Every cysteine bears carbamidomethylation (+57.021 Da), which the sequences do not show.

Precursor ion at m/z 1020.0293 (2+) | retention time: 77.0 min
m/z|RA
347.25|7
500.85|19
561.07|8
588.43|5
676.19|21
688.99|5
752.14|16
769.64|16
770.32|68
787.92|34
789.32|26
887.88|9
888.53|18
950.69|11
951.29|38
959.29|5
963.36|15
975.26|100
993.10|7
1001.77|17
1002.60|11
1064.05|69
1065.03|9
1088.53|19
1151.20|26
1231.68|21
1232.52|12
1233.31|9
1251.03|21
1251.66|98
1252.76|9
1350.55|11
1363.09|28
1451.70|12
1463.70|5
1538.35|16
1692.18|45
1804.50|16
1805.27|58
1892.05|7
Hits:
1. (+42.01)-ASSNVSTVYISVIDDVISK | 0.99
Mods: acetylation on the N-terminus
Chemical formula: C89H147N21O33
Monoisotopic mass: 2038.0470 Da
Precursor mass error: -1.5 ppm
Intensity explained: 51%
Bonds covered: 12 of 18
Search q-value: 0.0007
Order not fixed by the main ion series: S2-V5, D15-V16, I17-K19
Labelled peaks:
- 975.26: y9
- 1251.66: y11
- 951.29: b9
- 787.92: b8
- 1151.20: b11
- 789.32: y7
- 676.19: y6
- 1088.53: y10
- 500.85: b5
- 888.53: y8
- 769.64: y14++
- 963.36: y18++
- 1451.70: y13
- 1350.55: y12
- 1252.76: y11 isotope
- 561.07: y5
- 347.25: y3
- 688.99: b7

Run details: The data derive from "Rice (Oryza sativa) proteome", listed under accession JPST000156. The sample comes from Oryza sativa. Sample details: material: undifferentiated cultured cells; extract: tryptic digest; fraction: SCX flow-through. Proteolysis: trypsin. Run on LTQ Orbitrap, fragmented with CID. Fragment tolerance: 0.5 m/z.